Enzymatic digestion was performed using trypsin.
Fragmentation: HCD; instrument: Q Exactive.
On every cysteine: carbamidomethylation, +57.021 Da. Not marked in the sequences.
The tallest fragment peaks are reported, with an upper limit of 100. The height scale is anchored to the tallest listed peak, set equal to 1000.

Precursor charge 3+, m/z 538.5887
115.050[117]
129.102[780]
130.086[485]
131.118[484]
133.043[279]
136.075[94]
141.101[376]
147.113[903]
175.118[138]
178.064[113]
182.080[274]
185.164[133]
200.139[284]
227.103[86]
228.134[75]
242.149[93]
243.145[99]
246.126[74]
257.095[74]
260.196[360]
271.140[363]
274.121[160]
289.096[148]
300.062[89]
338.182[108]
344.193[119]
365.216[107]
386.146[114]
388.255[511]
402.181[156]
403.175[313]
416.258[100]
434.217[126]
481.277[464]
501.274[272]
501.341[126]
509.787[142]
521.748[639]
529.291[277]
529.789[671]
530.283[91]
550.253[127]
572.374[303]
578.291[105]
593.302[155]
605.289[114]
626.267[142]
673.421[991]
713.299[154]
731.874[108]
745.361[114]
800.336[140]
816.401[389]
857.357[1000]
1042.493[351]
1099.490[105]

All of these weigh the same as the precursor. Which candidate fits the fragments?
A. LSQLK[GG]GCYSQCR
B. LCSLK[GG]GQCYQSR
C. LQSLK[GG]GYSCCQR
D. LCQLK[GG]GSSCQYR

D, that is, LCQLK[GG]GSSCQYR. b and y ions with a match: 2 for A, 3 for B, 2 for C and 10 for D.

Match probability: 0.99
Peak assignments: 175.118 -> y1 +R; 338.182 -> y2 +Y; 626.267 -> y4 +CQ; 713.299 -> y5 +S; 800.336 -> y6 +S; 857.357 -> y7 +G; 1099.490 -> y8 +K[GG]; 550.253 -> y8 2+; 274.121 -> b2 +LC; 402.181 -> b3 +Q; 246.126 -> a2; 133.043 -> immonium C(cam); 136.075 -> immonium Y